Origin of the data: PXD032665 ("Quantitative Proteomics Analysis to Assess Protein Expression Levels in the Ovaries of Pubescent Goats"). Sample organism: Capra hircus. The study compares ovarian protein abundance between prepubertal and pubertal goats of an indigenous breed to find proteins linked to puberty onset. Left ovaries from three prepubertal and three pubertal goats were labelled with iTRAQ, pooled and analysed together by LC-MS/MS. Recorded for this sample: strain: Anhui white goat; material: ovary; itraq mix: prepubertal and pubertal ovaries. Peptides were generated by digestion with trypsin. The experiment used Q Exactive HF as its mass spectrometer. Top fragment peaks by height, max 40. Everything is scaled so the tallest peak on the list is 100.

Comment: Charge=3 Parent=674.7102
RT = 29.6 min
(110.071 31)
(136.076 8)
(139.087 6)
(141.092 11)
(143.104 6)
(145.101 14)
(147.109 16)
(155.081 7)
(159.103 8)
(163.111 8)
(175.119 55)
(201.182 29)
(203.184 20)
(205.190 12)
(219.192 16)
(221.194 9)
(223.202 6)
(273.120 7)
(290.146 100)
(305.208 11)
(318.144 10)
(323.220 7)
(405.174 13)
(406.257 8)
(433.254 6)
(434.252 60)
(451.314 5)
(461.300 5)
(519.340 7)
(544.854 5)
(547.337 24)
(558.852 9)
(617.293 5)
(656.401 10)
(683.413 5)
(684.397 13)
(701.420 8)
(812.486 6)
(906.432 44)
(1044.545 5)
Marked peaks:
- y1 +R, 175.119
- y2 +D, 290.146
- y3 +N(+0.98), 405.174
- y8, 906.432
- b1 +(+304.21)-E, 434.252
- b2 +I, 547.337
- b3 +H, 684.397
- b4^2+ +K(+304.21), 558.852
- y2-NH3, 273.120
- a1, 406.257
- a2, 519.340
- a3, 656.401
- int(PG), 155.081
- int(PGY), 318.144
- int(PGYLAN(+0.98)), 617.293
- imm. H, 110.071
- imm. Y, 136.076
Leading candidate: (+304.21)-EIHK(+304.21)PGYLAN(+0.98)DR
Estimated confidence: high
Alternative assignments: none in contention
Mods: an iTRAQ 8-plex tag on the N-terminus, an iTRAQ 8-plex tag on K4 and deamidation on N10
Precursor error: -3.3 ppm
Matched intensity: 64%
Measured neutral mass: 2021.109 Da
Stretches of unproven order: P5-A9